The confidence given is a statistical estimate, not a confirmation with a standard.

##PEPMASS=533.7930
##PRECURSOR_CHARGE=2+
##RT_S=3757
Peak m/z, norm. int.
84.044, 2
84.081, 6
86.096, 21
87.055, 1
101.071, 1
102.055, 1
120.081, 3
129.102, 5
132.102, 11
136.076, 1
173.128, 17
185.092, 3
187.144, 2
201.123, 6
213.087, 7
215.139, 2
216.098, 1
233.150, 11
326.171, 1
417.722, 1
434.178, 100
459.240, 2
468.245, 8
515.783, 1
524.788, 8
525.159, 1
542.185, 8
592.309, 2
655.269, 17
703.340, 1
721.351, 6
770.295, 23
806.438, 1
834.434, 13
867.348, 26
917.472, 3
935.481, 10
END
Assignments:
mz,ion
84.044,immonium E-H2O
84.081,immonium K-NH3
86.096,immonium L/I
101.071,immonium Q
102.055,immonium E
120.081,immonium F
132.102,y1
215.139,y2-H2O
233.150,y2
417.722,b7²⁺
459.240,b8-H2O²⁺
468.245,b8²⁺
524.788,precursor-H2O²⁺
592.309,b5
703.340,b6-H2O
721.351,b6
806.438,a7
834.434,b7
917.472,b8-H2O
935.481,b8
Best match: KTFSQELTL (very strong, 99%)
Mods: none; Elemental formula: C48H79N11O16; Precursor error: +0.8 ppm

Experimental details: Sample source (organism): Homo sapiens. Experimental condition: run type: fraction series; strain: SK-N-MC expressing HLA-A*02:01; material: cells; health: Ewing sarcoma; treatment: interferon gamma; dose: 100 IU/mL; time: 24 h; extract: HLA class I peptides (bb7.2 immunoprecipitation); fraction: 2. The peptides were analyzed without enzymatic digestion. Data were collected with HCD fragmentation on Orbitrap Fusion.